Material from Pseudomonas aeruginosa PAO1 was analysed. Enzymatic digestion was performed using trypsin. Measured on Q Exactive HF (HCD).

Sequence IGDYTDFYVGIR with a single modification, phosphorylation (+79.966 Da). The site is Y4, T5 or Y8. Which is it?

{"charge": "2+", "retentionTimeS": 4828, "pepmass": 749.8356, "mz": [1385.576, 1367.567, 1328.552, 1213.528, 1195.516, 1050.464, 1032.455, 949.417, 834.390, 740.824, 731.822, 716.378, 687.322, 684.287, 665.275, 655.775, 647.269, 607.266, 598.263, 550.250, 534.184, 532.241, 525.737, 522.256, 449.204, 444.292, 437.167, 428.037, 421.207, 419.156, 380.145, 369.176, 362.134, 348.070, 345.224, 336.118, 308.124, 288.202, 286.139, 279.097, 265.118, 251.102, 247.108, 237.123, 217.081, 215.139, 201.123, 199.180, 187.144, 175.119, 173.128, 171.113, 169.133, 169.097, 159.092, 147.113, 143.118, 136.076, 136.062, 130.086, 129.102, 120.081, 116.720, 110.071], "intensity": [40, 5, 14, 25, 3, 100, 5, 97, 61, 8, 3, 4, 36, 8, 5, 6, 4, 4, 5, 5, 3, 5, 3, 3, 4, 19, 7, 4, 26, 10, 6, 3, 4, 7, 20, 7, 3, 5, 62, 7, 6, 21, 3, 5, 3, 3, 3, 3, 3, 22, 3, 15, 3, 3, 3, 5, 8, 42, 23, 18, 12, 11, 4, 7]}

The evidence from y5 at 687.322, y6 at 834.390 and y7 at 949.417 fits Y8 and not T5. A fit to y6 at 834.390, y7 at 949.417 and y8 at 1050.464 is obtained with Y8 and not with Y4. The modification is located at Y8, i.e. IGDYTDFY[Phospho]VGIR.

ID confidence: high
Marked peaks:
m/z 120.081: imm. F
m/z 136.076: imm. Y
m/z 143.118: a2
m/z 171.113: b2
m/z 175.119: y1
m/z 217.081: internal TD
m/z 237.123: internal YT-28
m/z 247.108: internal YT-18
m/z 251.102: internal DY-28
m/z 265.118: internal YT
m/z 279.097: internal DY
m/z 286.139: b3
m/z 288.202: y2
m/z 336.118: internal GDY
m/z 345.224: y3
m/z 362.134: internal DYT-18
m/z 380.145: internal DYT
m/z 421.207: a4
m/z 437.167: internal GDYT
m/z 444.292: y4
m/z 449.204: b4
m/z 522.256: a5
m/z 525.737: y8(2+)
m/z 532.241: b5-18
m/z 550.250: b5
m/z 598.263: y9-18(2+)
m/z 607.266: y9(2+)
m/z 647.269: b6-18
m/z 655.775: y10-18(2+)
m/z 665.275: b6
m/z 684.287: y11-18(2+)
m/z 687.322: y5
m/z 740.824: precursor-18(2+)
m/z 834.390: y6
m/z 949.417: y7
m/z 1032.455: y8-18
m/z 1050.464: y8
m/z 1195.516: y9-18
m/z 1213.528: y9
m/z 1328.552: y10
m/z 1367.567: y11-18
m/z 1385.576: y11